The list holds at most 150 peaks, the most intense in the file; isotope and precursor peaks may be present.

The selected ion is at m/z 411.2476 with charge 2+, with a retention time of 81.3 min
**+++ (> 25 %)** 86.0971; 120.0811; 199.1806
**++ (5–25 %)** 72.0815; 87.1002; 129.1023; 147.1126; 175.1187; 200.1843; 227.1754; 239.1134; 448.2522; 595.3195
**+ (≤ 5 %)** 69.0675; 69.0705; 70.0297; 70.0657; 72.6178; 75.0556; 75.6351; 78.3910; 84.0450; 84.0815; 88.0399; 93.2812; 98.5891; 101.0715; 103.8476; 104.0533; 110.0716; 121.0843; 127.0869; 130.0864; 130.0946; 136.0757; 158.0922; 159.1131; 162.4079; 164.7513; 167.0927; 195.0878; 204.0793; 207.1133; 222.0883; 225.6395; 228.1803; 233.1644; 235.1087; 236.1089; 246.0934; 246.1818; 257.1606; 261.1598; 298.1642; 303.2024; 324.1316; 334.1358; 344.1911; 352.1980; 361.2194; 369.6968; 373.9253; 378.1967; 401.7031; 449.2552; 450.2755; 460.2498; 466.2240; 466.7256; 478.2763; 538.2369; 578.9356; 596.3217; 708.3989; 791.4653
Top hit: ILFSSVR
Conf.: 95%
Competing matches: nothing close
Calculated mass: 820.4807 Da
Precursor mass error: -0.1 ppm
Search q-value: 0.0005
Precursor neutral mass: 820.481 Da
Annotated peaks: y1 175.12 | y3 361.22 | y4 448.25 | y5 595.32 | y5^2 298.16 | y6 708.40 | b2 227.18 | y1-NH3 158.09 | y2-NH3 257.16 | y3-NH3 344.19 | a2 199.18 | int. FS-CO 207.11 | int. LF-CO 233.16 | int. FS 235.11 | int. LF 261.16 | imm V 72.08 | imm L/I 86.10 | imm F 120.08 | imm L/I+i 87.10 | imm F+i 121.08 | a2+i 200.18 | b2+i 228.18 | y4+i 449.26 | y5+i 596.32

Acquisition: Sample conditions: organism: Helicobacter pylori. Peptides were generated by digestion with trypsin.